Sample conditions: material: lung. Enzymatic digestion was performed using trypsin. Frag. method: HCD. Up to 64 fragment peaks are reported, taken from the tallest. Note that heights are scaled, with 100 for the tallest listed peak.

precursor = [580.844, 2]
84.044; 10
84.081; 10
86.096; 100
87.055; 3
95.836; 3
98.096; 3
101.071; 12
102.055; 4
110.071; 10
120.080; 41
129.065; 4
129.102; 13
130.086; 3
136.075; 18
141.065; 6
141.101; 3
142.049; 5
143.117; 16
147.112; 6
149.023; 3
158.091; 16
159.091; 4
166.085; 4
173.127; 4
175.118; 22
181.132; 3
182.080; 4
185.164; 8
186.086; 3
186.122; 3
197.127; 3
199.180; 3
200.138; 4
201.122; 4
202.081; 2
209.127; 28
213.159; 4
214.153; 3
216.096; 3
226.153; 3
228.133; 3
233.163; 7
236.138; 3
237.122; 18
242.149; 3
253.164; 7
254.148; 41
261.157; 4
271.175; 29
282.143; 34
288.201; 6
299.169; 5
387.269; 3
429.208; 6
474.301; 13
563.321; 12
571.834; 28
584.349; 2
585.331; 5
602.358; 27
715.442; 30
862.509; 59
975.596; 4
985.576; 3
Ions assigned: y1 175.12, y2 288.20, y3 387.27, y4 474.30, y5 602.36, y6 715.44, y7 862.51, y8 975.60, b1 186.09, b2 299.17, y5-H2O 584.35, y5-NH3 585.33, b2-NH3 282.14, b3-NH3 429.21, a1 158.09, a2 271.18, precursor-H2O(2+) 571.83, int. VI-CO 185.16, int. VI 213.16, int. IQ-CO 214.15, int. QS 216.10, int. IF-CO 233.16, int. IQ 242.15, int. IF 261.16, imm(Q-NH3) 84.04, imm(L/I) 86.10, imm(Q) 101.07, imm(F) 120.08
Suggested sequence: [Carbamidomethyl]-QIFIQSVIR (high)
Modified residues: carbamidomethylation on the N-terminus; Chemical formula: C53H89N15O14; Monoisotopic mass: 1159.6713 Da; Share of listed intensity explained: 65%